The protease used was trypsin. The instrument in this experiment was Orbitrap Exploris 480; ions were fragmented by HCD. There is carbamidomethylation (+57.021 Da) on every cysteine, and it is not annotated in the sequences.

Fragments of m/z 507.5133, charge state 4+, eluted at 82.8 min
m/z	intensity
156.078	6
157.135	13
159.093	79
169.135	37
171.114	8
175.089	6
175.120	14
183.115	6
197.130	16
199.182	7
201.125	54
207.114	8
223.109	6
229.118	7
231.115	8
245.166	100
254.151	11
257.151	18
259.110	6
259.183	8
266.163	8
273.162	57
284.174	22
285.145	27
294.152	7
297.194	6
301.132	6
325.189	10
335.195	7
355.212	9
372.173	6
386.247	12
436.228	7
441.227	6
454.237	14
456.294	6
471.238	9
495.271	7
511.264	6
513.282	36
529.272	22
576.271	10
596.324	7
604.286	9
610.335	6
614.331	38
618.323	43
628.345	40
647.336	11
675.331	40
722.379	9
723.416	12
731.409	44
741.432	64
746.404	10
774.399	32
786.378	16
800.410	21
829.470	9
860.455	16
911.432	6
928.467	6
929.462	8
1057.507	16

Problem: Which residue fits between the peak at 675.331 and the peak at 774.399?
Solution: Delta = 99.068; match: valine (V) (residue mass 99.068).

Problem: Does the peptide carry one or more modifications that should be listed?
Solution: None.

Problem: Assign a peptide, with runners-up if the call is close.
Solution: VAYHFGVPVGAEWTGTAHK
How sure: very strong

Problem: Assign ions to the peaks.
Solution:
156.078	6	n/a
157.135	13	n/a
159.093	79	immonium W
169.135	37	n/a
171.114	8	b2
175.089	6	n/a
175.120	14	n/a
183.115	6	n/a
197.130	16	n/a
199.182	7	n/a
201.125	54	n/a
207.114	8	n/a
223.109	6	n/a
229.118	7	n/a
231.115	8	n/a
245.166	100	n/a
254.151	11	int. GVP
257.151	18	n/a
259.110	6	n/a
259.183	8	n/a
266.163	8	y2-H2O
273.162	57	n/a
284.174	22	y2
285.145	27	n/a
294.152	7	n/a
297.194	6	n/a
301.132	6	n/a
325.189	10	int. PVGA
335.195	7	n/a
355.212	9	y3
372.173	6	n/a
386.247	12	n/a
436.228	7	b8^2+
441.227	6	int. HFGV
454.237	14	n/a
456.294	6	n/a
471.238	9	b4
495.271	7	y5-H2O
511.264	6	n/a
513.282	36	y5
529.272	22	n/a
576.271	10	n/a
596.324	7	y6-H2O
604.286	9	n/a
610.335	6	n/a
614.331	38	y6
618.323	43	n/a
628.345	40	n/a
647.336	11	a6
675.331	40	b6
722.379	9	n/a
723.416	12	n/a
731.409	44	n/a
741.432	64	n/a
746.404	10	a7
774.399	32	b7
786.378	16	n/a
800.410	21	y7
829.470	9	n/a
860.455	16	n/a
911.432	6	n/a
928.467	6	n/a
929.462	8	y8
1057.507	16	y10

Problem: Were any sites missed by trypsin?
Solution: No.

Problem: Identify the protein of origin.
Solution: Vitellogenin (VG, Q27309), residues 226 to 244; number of other genes with the same peptide: 1.

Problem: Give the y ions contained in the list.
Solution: y2, y3, y5, y6, y7, y8 and y10.